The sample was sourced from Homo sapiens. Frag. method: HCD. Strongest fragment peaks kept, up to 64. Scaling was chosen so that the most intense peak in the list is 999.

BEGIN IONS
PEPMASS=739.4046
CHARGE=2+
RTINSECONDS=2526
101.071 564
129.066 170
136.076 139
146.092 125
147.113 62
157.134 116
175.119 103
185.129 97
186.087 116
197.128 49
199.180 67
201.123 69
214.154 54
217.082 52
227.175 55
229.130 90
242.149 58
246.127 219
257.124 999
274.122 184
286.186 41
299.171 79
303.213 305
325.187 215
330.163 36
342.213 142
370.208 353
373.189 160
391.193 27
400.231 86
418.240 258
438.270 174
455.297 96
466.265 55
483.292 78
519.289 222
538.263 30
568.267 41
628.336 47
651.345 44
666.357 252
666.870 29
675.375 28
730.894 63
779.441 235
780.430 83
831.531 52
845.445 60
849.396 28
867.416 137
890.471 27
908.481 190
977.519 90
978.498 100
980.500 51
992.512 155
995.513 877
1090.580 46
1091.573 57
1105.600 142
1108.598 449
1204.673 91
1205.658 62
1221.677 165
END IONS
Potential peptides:
1) AGQLLSELFTN[Deamidated]RK - 65%
2) AGQLISELFTN[Deamidated]RK - 35%
The sequence fits with Ile and with Leu.
Peak identities under the best match:
257.124,b3
995.513,y8
101.071,a2
1108.598,y9
370.208,b4
303.213,y2
418.240,y3
666.357,y5
779.441,y6
519.289,y4
908.481,y7
129.066,b2
1221.677,y10
342.213,a4
186.087,internal GQ
455.297,a5
229.130,a3
400.231,y3-18
299.171,internal GQL
483.292,b5
201.123,internal LS
199.180,internal LL-28
730.894,precursor-17(2+)
147.113,y1
242.149,internal QL
1091.573,y9-17
227.175,internal LL
466.265,b5-17
214.154,internal QL-28
217.082,internal SE
1090.580,y9-18
286.186,y2-17
330.163,internal LSE
675.375,y11(2+)
890.471,y7-18